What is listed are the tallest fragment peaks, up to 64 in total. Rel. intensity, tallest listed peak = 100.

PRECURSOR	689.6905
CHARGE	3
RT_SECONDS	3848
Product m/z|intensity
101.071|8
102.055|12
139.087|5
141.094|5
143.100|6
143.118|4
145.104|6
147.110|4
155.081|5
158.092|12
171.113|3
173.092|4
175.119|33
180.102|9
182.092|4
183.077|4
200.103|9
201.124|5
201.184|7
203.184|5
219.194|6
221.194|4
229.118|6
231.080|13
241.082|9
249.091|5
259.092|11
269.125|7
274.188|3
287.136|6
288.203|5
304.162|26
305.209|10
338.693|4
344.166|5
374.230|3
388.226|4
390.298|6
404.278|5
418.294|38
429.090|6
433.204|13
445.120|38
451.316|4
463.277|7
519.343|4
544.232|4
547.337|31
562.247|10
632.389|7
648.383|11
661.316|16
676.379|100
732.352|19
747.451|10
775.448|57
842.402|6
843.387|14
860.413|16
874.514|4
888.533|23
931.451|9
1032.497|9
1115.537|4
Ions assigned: Q immonium at 101.071, E immonium at 102.055, internal-AV-28 at 143.118, internal-TA-18 at 155.081, y(1)-17 at 158.092, internal-AV at 171.113, internal-TA at 173.092, y(1) at 175.119, internal-AQ at 200.103, internal-EV-28 at 201.124, internal-EV at 229.118, internal-M(+15.99)T-18 at 231.080, internal-EE-18 at 241.082, internal-M(+15.99)T at 249.091, internal-EE at 259.092, y(2)-17 at 287.136, y(2) at 304.162, intact tag at 305.209, a(1) at 390.298, b(1) at 418.294, y(3) at 433.204, a(2) at 519.343, y(4)-18 at 544.232, b(2) at 547.337, y(4) at 562.247, a(3) at 648.383, y(5) at 661.316, b(3) at 676.379, y(6) at 732.352, a(4) at 747.451, b(4) at 775.448, y(7)-18 at 842.402, y(7)-17 at 843.387, y(7) at 860.413, b(5) at 888.533, y(8) at 931.451, y(9) at 1032.497, y(10)-64 at 1115.537
Match: (+304.21)-IEEVLM(+15.99)TAQAVEEER
Conf.: 99%
Runners-up: none close
Chemical formula: C80[13C]7H147N22[15N]O32S; Precursor mass error: -0.6 ppm; Intensity explained: 78%; Backbone bonds with an ion: 14 of 14

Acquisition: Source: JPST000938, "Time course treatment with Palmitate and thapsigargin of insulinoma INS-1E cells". Sample organism: Rattus rattus. Sample conditions: material: INS-1E insulinoma cells; strain: INS-1E. Protein cleavage by trypsin. Fragmentation: HCD; instrument: LTQ Orbitrap Velos.